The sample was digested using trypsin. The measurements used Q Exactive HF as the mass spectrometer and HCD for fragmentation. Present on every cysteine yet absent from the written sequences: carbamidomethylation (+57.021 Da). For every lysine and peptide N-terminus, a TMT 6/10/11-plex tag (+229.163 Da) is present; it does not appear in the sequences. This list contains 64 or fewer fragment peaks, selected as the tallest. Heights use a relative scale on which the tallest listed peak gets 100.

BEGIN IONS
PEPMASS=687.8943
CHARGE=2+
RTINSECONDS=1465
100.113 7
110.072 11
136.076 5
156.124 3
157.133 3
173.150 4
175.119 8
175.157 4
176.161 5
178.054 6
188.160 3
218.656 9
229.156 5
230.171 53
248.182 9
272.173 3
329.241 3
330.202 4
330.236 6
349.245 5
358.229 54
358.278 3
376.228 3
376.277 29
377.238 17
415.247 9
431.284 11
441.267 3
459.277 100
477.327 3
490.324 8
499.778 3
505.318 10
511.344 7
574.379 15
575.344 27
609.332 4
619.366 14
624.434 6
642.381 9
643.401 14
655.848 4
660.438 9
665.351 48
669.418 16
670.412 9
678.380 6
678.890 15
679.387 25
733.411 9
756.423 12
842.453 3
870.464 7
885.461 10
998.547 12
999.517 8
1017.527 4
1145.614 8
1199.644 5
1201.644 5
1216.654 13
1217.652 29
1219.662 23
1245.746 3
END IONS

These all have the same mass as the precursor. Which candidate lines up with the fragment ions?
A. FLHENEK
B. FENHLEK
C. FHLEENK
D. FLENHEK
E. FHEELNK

Candidate D, FLENHEK. Tally of matched b and y ions: 11 for A, 7 for B, 9 for C, 13 for D and 7 for E.

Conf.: 0.99
Annotated peaks: intact tag at 230.171 | y1 at 376.277 | parent-NH3++ at 679.387 | b1 at 377.238 | parent-H2O++ at 678.890 | b3 at 619.366 | y6 at 998.547 | y4 at 756.423 | imm(H) at 110.072 | y5 at 885.461 | y2 at 505.318 | y3 at 642.381 | b4 at 733.411 | b6 at 999.517 | b2 at 490.324 | b5 at 870.464 | a1 at 349.245 | y6++ at 499.778